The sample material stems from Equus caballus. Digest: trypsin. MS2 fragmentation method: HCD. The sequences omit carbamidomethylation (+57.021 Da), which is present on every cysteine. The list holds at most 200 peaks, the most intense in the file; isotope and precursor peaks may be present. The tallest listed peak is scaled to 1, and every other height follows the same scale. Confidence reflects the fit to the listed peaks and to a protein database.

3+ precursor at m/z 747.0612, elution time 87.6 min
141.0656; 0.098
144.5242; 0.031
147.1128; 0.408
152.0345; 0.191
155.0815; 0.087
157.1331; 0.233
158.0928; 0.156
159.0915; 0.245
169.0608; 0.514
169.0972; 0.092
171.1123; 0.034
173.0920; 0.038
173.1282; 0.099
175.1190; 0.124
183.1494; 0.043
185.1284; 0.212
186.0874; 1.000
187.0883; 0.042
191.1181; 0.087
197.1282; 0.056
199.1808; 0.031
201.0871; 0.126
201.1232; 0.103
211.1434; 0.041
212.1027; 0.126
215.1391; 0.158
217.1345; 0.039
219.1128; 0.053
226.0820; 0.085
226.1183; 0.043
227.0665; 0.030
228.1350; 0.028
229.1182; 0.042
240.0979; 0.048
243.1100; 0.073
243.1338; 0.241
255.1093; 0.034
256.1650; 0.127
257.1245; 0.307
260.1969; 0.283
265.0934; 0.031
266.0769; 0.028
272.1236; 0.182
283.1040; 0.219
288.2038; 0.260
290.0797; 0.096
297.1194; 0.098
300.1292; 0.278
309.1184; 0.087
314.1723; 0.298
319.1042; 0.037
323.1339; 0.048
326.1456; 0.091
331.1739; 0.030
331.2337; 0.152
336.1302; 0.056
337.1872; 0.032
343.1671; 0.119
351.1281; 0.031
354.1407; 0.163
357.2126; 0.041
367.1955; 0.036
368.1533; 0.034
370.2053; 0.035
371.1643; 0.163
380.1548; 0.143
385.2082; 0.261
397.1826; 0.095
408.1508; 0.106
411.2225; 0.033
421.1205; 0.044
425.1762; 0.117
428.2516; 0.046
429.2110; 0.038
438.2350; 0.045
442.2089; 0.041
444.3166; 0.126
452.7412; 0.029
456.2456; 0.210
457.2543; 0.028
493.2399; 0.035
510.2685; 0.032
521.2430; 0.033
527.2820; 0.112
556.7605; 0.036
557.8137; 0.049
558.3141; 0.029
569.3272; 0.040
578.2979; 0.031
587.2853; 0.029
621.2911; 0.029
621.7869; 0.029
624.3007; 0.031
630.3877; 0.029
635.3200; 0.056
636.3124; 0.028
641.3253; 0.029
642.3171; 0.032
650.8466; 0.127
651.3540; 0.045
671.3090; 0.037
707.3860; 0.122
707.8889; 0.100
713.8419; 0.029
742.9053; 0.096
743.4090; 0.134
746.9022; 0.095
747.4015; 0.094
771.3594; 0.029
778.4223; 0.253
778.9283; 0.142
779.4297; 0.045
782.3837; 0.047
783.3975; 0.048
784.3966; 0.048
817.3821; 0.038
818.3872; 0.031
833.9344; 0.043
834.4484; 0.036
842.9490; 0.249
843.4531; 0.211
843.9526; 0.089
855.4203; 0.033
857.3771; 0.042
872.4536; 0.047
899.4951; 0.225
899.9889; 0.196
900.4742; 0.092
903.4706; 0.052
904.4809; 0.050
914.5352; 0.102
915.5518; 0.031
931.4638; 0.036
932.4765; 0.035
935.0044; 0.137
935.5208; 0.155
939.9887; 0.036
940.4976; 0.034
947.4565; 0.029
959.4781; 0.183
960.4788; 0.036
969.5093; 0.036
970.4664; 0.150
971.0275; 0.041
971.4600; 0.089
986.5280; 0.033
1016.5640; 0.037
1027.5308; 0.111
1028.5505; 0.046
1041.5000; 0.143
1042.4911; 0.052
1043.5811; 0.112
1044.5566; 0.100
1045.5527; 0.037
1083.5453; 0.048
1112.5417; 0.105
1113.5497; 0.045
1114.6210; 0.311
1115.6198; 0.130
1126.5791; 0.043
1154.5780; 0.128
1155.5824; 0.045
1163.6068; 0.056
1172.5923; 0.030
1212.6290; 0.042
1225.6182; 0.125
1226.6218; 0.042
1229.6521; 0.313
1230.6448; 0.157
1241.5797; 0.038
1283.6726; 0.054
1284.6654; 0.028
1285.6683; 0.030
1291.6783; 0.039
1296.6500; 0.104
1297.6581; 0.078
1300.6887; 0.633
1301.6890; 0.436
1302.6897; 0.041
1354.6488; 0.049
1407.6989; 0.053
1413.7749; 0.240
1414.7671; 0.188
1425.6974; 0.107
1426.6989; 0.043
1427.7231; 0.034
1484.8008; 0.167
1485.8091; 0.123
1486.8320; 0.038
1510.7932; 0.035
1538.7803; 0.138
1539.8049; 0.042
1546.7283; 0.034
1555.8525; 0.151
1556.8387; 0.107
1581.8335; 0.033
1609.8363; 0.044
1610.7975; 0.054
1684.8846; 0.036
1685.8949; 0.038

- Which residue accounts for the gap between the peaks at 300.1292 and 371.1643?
  The step is 71.0351; alanine (A) has residue mass 71.0371 and matches it.

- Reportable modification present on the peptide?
  No, nothing to report.

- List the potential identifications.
  GQNAALEAAIADAEQRGELAIK, probability 0.99

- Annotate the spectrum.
  y1 147.1128; internal AL-CO 157.1331; a2 158.0928; b2-NH3 169.0608; internal EA-CO 173.0920; internal AL 185.1284; b2 186.0874; b2 iso1 187.0883; internal EA 201.0871; internal LE-CO 215.1391; internal QN 243.1100; internal LE 243.1338; internal AAL 256.1650; internal NAA 257.1245; y2 260.1969; internal EAA 272.1236; b3-NH3 283.1040; b3 300.1292; internal ALE 314.1723; y3 331.2337; b4-NH3 354.1407; internal NAAL 370.2053; b4 371.1643; internal AALE 385.2082; b5-NH3 425.1762; b5 442.2089; y4 444.3166; y10²⁺ 557.8137; y10²⁺ iso1 558.3141; y6 630.3877; y12²⁺ 650.8466; y12²⁺ iso1 651.3540; y13²⁺ 707.3860; y13²⁺ iso1 707.8889; y14²⁺ 742.9053; y14²⁺ iso1 743.4090; y15²⁺ 778.4223; y15²⁺ iso1 778.9283; y15²⁺ iso2 779.4297; y16-H2O²⁺ 833.9344; y16²⁺ 842.9490; y16²⁺ iso1 843.4531; y16²⁺ iso2 843.9526; y17²⁺ 899.4951; y17²⁺ iso1 899.9889; y8 914.5352; y18²⁺ 935.0044; y20²⁺ 1027.5308; y9 1043.5811; y10 1114.6210; y10 iso1 1115.6198; y11-NH3 1212.6290; y11 1229.6521; y11 iso1 1230.6448; y12-NH3 1283.6726; y12-NH3 iso1 1284.6654; y12-NH3 iso2 1285.6683; y12 1300.6887; y12 iso1 1301.6890; y12 iso2 1302.6897; y13 1413.7749; y13 iso1 1414.7671; y14 1484.8008; y14 iso1 1485.8091; y15 1555.8525; y16 1684.8846; y16 iso1 1685.8949

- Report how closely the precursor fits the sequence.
  We calculate m/z 747.0608, so the error is +0.6 ppm.

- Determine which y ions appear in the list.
  y1, y2, y3, y4, y6, y8, y9, y10, y11, y12, y13, y14, y15, y16, y17, y18 and y20.

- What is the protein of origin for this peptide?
  Keratin, type II cytoskeletal 8 (KRT8, A0A5F5PVN6), residues 332 to 353.